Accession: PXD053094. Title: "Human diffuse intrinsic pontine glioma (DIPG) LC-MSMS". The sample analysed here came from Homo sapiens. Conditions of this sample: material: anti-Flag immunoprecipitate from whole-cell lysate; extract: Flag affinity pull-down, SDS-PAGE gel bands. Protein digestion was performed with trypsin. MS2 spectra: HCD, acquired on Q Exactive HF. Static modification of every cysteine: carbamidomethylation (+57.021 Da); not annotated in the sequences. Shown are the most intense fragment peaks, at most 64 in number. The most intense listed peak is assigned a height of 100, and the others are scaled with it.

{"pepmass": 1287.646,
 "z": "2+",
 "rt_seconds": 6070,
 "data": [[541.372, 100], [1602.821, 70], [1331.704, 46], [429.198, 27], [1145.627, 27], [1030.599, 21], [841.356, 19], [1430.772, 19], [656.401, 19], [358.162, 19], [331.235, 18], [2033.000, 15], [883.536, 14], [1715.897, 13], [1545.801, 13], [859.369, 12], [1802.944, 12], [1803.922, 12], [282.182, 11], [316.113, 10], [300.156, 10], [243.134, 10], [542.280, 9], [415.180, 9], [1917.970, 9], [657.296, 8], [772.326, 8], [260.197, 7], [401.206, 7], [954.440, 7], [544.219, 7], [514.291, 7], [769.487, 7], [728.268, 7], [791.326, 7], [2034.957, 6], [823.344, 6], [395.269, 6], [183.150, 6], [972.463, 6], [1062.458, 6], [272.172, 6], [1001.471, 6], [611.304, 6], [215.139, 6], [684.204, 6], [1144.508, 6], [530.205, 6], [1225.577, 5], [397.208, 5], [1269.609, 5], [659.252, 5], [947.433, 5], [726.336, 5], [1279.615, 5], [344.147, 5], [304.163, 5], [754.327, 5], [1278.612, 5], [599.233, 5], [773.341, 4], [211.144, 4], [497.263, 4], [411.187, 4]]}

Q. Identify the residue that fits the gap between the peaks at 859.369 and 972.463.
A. A residue mass of 113.084, that of leucine or isoleucine (L/I), matches the observed gap of 113.094.

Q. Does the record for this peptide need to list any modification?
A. No, there is none to report.

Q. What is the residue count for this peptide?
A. The peptide has 23 residues.

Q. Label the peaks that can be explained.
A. [(541.372, "y5+"), (1602.821, "y14+"), (1331.704, "y11+"), (429.198, "b4+"), (1145.627, "y10+"), (1030.599, "y9+"), (841.356, "b8-H2O+"), (1430.772, "y12+"), (656.401, "y6+"), (358.162, "b3+"), (331.235, "y3+"), (2033.000, "y18+"), (883.536, "y8+"), (1715.897, "y15+"), (1545.801, "y13+"), (859.369, "b8+"), (1802.944, "y16+"), (282.182, "internal-PIA"), (316.113, "internal-EDA"), (300.156, "internal-DAL"), (243.134, "b2+"), (542.280, "b5+"), (1917.970, "y17+"), (772.326, "b7+"), (260.197, "y2+"), (401.206, "a4+"), (954.440, "b9-H2O+"), (514.291, "a5+"), (769.487, "y7+"), (395.269, "internal-PIAL"), (183.150, "internal-PI-CO"), (972.463, "b9+"), (215.139, "a2+"), (1144.508, "b11+"), (1225.577, "b12-H2O+"), (397.208, "internal-DPIA"), (344.147, "internal-LDD"), (754.327, "b7-H2O+"), (1278.612, "precursor-H2O++"), (211.144, "internal-PI"), (411.187, "b4-H2O+")]

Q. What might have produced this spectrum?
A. {"IEDALDDSIGDVWDFNLDPIALK": "99%"}

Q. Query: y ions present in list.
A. y2, y3, y5, y6, y7, y8, y9, y10, y11, y12, y13, y14, y15, y16, y17 and y18.

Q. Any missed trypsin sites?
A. No missed cleavages.

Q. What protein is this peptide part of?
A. WASH complex subunit 4 (WASHC4, Q2M389), residues 45 to 67.

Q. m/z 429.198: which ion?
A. That peak, m/z 429.198, is b4+: the first 4 residues (IEDA), charge 1+.